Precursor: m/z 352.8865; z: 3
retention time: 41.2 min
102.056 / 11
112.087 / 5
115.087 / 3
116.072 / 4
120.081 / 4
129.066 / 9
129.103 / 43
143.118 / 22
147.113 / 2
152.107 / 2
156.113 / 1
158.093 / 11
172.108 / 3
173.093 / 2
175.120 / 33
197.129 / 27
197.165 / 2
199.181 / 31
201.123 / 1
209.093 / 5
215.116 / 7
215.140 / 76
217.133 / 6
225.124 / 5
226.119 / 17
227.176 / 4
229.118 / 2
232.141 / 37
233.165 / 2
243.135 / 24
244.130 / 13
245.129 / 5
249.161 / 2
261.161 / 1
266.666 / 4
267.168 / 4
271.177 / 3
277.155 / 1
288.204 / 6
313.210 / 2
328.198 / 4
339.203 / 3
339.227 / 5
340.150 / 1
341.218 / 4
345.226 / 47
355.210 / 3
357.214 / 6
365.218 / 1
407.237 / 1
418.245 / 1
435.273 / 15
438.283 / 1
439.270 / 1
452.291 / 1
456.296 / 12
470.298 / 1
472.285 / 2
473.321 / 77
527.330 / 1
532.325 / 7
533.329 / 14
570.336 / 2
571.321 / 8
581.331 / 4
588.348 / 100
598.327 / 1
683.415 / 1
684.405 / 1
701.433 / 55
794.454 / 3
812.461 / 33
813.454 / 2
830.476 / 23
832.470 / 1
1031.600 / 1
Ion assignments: imm(E) (102.06), imm(R-NH3) (112.09), y1-NH3 (158.09), y1 (175.12), a2 (199.18), ID-CO internal (201.12), y2-NH3 (215.12), LE-CO internal (215.14), LE-H2O internal (225.12), b2 (227.18), ID internal (229.12), y2 (232.14), LE internal (243.14), DK internal (244.13), y3-NH3 (328.20), y3 (345.23), IDK internal (357.21), y4-NH3 (456.30), IDKL internal (470.30), y8++ (472.29), y4 (473.32), y5-H2O (570.34), y5-NH3 (571.32), y5 (588.35), y6-NH3 (684.41), y6 (701.43), y7-H2O (812.46), y7-NH3 (813.45), y7 (830.48)
Match: LLEIDKLGR (0.50); alternatively LLEIDKIGR (0.50)
The I/L forms fit the peaks equally well.

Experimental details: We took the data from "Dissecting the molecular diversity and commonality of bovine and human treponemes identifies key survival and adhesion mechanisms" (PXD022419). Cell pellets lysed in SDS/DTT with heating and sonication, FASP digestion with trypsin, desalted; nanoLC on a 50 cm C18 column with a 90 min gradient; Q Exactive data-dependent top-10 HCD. Sample conditions: material: cell pellet. Proteolytic enzyme: trypsin. Instrument of acquisition: Q Exactive.